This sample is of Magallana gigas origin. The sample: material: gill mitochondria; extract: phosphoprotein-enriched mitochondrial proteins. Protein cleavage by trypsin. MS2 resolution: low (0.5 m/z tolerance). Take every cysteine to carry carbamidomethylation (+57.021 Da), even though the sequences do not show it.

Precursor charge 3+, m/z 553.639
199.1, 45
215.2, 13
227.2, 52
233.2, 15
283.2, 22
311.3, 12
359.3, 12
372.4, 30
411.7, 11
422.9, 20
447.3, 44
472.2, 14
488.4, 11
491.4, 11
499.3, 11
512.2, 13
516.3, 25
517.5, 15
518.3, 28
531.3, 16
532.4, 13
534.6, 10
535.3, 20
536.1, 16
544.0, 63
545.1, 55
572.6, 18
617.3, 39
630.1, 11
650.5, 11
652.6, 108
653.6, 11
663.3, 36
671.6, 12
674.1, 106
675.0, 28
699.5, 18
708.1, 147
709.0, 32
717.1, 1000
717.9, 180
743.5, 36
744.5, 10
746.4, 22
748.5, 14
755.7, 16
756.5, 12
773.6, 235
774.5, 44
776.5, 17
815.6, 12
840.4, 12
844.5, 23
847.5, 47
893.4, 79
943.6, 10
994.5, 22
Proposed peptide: ILECSLVTPEELKK (confidence 0.99)
PTMs: only the fixed ones; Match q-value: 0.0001; Precursor neutral mass: 1657.895 Da
Labelled peaks:
199.1, 45 = a2
215.2, 13 = ?
227.2, 52 = b2
233.2, 15 = ?
283.2, 22 = ?
311.3, 12 = ?
359.3, 12 = ?
372.4, 30 = y6 2+
411.7, 11 = ?
422.9, 20 = y7 2+
447.3, 44 = ?
472.2, 14 = ?
488.4, 11 = ?
491.4, 11 = ?
499.3, 11 = ?
512.2, 13 = ?
516.3, 25 = b4
517.5, 15 = ?
518.3, 28 = ?
531.3, 16 = ?
532.4, 13 = ?
534.6, 10 = ?
535.3, 20 = ?
536.1, 16 = ?
544.0, 63 = ?
545.1, 55 = ?
572.6, 18 = ?
617.3, 39 = ?
630.1, 11 = ?
650.5, 11 = ?
652.6, 108 = y11 2+
653.6, 11 = ?
663.3, 36 = ?
671.6, 12 = ?
674.1, 106 = ?
675.0, 28 = ?
699.5, 18 = ?
708.1, 147 = y12-H2O 2+
709.0, 32 = ?
717.1, 1000 = y12 2+
717.9, 180 = ?
743.5, 36 = y6
744.5, 10 = y6 iso1
746.4, 22 = ?
748.5, 14 = ?
755.7, 16 = ?
756.5, 12 = ?
773.6, 235 = y13 2+
774.5, 44 = ?
776.5, 17 = ?
815.6, 12 = ?
840.4, 12 = ?
844.5, 23 = y7
847.5, 47 = ?
893.4, 79 = ?
943.6, 10 = ?
994.5, 22 = ?